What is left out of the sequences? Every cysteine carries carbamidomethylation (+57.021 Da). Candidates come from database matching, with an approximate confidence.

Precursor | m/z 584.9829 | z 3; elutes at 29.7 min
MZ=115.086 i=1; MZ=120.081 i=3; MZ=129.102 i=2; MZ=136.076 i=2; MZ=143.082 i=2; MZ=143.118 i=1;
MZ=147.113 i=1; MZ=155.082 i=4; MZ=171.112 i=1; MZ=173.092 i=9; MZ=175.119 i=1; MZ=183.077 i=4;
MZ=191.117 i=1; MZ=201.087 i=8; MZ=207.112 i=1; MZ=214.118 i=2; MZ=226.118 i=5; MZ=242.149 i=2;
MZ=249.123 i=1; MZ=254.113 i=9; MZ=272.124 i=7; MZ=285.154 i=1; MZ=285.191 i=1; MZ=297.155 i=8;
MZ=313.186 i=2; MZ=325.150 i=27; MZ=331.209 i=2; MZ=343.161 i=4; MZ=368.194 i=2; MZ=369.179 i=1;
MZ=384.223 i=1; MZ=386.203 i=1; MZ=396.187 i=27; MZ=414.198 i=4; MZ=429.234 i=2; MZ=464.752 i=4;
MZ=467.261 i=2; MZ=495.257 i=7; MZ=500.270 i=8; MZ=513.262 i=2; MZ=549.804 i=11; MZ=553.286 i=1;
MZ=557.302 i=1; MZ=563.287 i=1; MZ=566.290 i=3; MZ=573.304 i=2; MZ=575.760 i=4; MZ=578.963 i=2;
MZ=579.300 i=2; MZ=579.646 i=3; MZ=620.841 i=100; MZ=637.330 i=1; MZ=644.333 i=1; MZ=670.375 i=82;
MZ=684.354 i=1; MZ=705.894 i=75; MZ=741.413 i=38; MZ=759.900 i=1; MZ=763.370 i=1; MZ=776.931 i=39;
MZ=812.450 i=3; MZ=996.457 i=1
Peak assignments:
ion	m/z
y_1	175.119
y_3	331.209
y_5	557.302
y_6	644.333
y_8²⁺	429.234
y_9²⁺	464.752
y_10²⁺	500.270
y_11²⁺	549.804
y_13²⁺	620.841
y_14²⁺	670.375
y_15²⁺	705.894
y_16²⁺	741.413
y_17²⁺	776.931
y_18²⁺	812.450
b_2	201.087
b_3	272.124
b_4	343.161
b_5	414.198
b_6	513.262
b_2-H2O	183.077
b_3-H2O	254.113
b_4-H2O	325.150
b_5-H2O	396.187
b_6-H2O	495.257
b_7-H2O	566.290
b_8-H2O	637.330
a_2	173.092
a_5	386.203
internal AA-CO	115.086
internal AA	143.082
internal AV-CO	143.118
internal AV	171.112
internal AAA	214.118
internal AAV	242.149
internal AAAA	285.154
internal AAAV	313.186
Putative peptide: EAAAAVAAVAAGRSPEGVR (prob. 0.99)
Molecular formula: C73H125N25O25
Calculated monoisotopic mass: 1751.9278 Da
Intensity explained: 90%
Backbone bonds with an ion: 14 of 18
Neutral mass: 1751.927 Da

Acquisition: Sample details: run type: standard. Fragmentation: HCD. Material: synthetic peptides.